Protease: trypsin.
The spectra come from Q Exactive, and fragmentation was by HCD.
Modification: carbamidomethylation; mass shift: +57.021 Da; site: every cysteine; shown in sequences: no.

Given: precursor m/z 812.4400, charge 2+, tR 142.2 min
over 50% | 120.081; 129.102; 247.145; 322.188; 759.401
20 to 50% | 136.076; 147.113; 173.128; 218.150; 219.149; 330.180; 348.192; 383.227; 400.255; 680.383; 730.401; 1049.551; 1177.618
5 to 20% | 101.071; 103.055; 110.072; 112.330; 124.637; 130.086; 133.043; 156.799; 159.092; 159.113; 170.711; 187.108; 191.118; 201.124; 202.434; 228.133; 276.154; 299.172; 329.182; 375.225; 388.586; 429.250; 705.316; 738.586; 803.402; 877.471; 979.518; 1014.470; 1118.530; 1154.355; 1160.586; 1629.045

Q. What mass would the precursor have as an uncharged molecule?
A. That works out to 1622.865 Da: (m/z − 1.00728) × 2.

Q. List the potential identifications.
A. FVTVQATFGAQVVEK
Confidence: 99%

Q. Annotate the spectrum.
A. 147.113: y1, 276.154: y2, 375.225: y3, 730.401: y7, 877.471: y8, 1049.551: y10, 1177.618: y11, 247.145: b2, 348.192: b3, 129.102: y1-H2O, 130.086: y1-NH3, 1160.586: y11-NH3, 330.180: b3-H2O, 429.250: b4-H2O, 219.149: a2, 299.172: VQA internal, 329.182: TVQ internal, 101.071: imm(Q), 120.081: imm(F)

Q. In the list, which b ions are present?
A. b2 and b3.

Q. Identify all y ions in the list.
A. y1, y2, y3, y7, y8, y10 and y11.